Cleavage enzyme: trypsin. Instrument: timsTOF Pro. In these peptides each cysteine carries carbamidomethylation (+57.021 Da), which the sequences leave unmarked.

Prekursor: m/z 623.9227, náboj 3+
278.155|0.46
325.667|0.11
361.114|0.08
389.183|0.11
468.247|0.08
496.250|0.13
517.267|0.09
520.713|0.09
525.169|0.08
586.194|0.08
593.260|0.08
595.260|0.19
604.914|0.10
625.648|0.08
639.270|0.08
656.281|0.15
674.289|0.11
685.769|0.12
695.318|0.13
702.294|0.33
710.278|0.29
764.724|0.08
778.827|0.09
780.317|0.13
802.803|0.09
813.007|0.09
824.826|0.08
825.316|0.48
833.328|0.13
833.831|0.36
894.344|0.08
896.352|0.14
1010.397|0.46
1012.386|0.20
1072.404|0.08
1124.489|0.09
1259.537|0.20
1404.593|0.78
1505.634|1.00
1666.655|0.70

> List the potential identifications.
GFCTGSHINADDGMEMK
Assignment confidence: 0.99

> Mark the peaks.
278.155 y2+, 389.183 y3-H2O+, 595.260 y5+, 604.914 y16+++, 674.289 y12++, 824.826 y15-NH3++, 825.316 y7+, 896.352 y8+, 1010.397 y9+, 1404.593 y13+, 1505.634 y14+